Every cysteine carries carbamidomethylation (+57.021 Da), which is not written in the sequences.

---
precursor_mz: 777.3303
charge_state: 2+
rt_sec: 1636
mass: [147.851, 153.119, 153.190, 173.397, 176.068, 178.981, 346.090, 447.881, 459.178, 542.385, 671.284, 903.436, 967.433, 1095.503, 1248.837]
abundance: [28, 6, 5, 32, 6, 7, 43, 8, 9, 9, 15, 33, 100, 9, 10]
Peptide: DDDLQPAQSM[Oxidation]FDR
Chance of being right: 0.90
Modifications: oxidation on M10
Formula: C63H96N18O26S
Theoretical neutral mass: 1552.6464 Da
Share of listed intensity explained: 66%
Bonds covered: 4 of 12
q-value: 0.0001
Protein: Uncharacterized protein (FEAC_28840, A0A0D8FQH0)
Protein positions: 121-133
Species: Ferrimicrobium acidiphilum
Precursor neutral mass: 1552.646 Da
Annotated peaks: 671.284 y5, 967.433 y8, 1095.503 y9, 346.090 b3, 459.178 b4, 903.436 y8-CH4SO

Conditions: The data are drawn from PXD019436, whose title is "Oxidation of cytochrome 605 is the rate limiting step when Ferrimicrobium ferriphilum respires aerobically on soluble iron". organism=Ferrimicrobium acidiphilum DSM 19497. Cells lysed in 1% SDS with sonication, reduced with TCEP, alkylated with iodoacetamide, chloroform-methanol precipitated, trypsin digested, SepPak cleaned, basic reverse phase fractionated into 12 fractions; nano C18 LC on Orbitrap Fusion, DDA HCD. Experimental condition: run type: fraction series; strain: DSM 19497; material: cells; fraction: basic reverse phase fraction 04. The digesting enzyme was trypsin. Run on Orbitrap Fusion, fragmented with HCD.